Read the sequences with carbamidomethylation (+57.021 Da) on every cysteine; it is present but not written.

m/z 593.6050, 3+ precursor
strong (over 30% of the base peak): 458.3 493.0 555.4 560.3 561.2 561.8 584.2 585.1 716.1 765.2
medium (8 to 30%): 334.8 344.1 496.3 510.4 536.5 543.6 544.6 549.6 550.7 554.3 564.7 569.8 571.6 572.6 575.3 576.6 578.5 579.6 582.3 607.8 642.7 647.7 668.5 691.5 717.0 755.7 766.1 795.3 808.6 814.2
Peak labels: 458.3 -> y4, 571.6 -> y5, 668.5 -> y6, 493.0 -> y9 2+, 550.7 -> y10 2+, 607.8 -> y11 2+, 691.5 -> y12 2+, 765.2 -> y13 2+, 808.6 -> y14 2+, 795.3 -> b6, 716.1 -> y13-H3PO4 2+, 582.3 -> b5-H3PO4, 561.2 -> precursor-H3PO4 3+
Rank 1: YSFS(ph)DDTKSPLSVPR - more likely than not; else YSFSDDTKS(ph)PLSVPR - less likely
Organism: Mus musculus

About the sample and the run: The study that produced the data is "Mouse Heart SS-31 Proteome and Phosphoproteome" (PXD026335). Sampled organism(s): Mus musculus. The study asks how aging changes the heart proteome and phosphoproteome in mice, and whether the mitochondria-targeted peptide elamipretide (SS-31) reverses these changes. Hearts from young mice, old mice, and old mice treated with elamipretide for 8 weeks were analysed by label-free shotgun proteomics. Hearts ground in liquid nitrogen, lysed in 8 M urea, reduced, alkylated and trypsin-digested, then desalted on tC18. Phosphopeptides enriched by Fe-IMAC; nanoLC C18 90 min gradient on an Orbitrap Velos, top-20 CID data-dependent acquisition. The sample: material: heart; extract: phosphopeptide enrichment (Fe-IMAC); method: LTQ Orbitrap Velos, CID ion trap MS/MS. Peptides were generated by digestion with trypsin. For these spectra the fragmentation method was CID. Low-resolution MS/MS; allow 0.5 m/z on fragment masses.